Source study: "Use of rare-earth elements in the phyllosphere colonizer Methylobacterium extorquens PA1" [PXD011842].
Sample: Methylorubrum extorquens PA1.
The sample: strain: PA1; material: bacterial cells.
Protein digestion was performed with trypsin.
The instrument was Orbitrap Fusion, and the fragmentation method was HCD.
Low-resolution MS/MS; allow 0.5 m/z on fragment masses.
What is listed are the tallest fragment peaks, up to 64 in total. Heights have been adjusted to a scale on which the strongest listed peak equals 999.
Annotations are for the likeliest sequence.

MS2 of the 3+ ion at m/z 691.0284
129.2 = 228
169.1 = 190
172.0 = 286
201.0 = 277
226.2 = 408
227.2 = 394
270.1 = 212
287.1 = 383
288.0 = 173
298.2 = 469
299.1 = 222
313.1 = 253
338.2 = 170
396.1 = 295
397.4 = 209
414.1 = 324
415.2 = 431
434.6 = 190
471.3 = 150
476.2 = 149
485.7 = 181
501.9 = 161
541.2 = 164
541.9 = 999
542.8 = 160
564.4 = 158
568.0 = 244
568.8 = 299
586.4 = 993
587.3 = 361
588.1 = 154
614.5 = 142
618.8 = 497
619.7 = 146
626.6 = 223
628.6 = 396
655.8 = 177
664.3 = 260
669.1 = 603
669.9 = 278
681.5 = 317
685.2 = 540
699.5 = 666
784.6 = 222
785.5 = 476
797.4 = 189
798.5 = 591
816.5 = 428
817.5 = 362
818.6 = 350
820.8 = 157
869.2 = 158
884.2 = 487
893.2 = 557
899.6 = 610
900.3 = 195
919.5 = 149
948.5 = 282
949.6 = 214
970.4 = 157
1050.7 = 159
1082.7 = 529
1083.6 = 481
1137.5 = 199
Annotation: 586.4 y5, 699.5 y6, 798.5 y7, 899.6 y8, 396.1 y11^3+, 893.2 y17^2+, 172.0 b2, 287.1 b3, 471.3 b5, 785.5 b8, 129.2 y1-H2O, 270.1 b3-NH3, 685.2 precursor-H2O^3+, 587.3 y5 M+1
Candidate: NGDPSKGETNTATVLPVKDK (90%)
PTMs: none
Molecular formula: C87H147N25O33
Theoretical neutral mass: 2070.0593 Da
Mass error: +2.0 ppm
Intensity explained: 31%
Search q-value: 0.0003
Order taken from the database: N1-G2, P4-S5, K6-E8, N10-A12, P16-K20